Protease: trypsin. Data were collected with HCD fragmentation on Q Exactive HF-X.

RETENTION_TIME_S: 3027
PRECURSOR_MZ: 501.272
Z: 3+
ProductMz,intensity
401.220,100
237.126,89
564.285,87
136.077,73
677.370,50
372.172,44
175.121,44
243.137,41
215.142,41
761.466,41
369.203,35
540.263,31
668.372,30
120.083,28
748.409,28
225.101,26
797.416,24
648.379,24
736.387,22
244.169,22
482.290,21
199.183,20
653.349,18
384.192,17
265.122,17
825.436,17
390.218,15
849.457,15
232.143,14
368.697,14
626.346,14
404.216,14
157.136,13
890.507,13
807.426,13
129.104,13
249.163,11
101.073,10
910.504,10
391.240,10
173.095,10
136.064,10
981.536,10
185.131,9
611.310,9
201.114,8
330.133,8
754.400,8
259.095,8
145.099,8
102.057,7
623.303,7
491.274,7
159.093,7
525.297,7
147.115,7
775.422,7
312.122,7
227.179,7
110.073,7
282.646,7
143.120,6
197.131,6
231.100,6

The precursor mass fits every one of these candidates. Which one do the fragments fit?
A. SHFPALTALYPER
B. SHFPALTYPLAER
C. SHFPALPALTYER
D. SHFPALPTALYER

Option A, SHFPALTALYPER. b and y ions matched in the spectrum: 14 for A, 8 for B, 6 for C and 6 for D.

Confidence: 99%
Ions assigned: 175.121: y1, 401.220: y3, 201.114: y3^2, 564.285: y4, 282.646: y4^2, 677.370: y5, 748.409: y6, 849.457: y7, 225.101: b2, 372.172: b3, 540.263: b5, 653.349: b6, 754.400: b7, 825.436: b8, 384.192: y3-NH3, 736.387: b7-H2O, 368.697: b7-H2O^2, 807.426: b8-H2O, 404.216: b8-H2O^2, 145.099: internal-TA-CO, 157.136: internal-AL-CO, 173.095: internal-TA, 185.131: internal-AL, 197.131: internal-LT-H2O, 215.142: internal-LT, 102.057: imm(E), 110.073: imm(H), 120.083: imm(F), 136.077: imm(Y)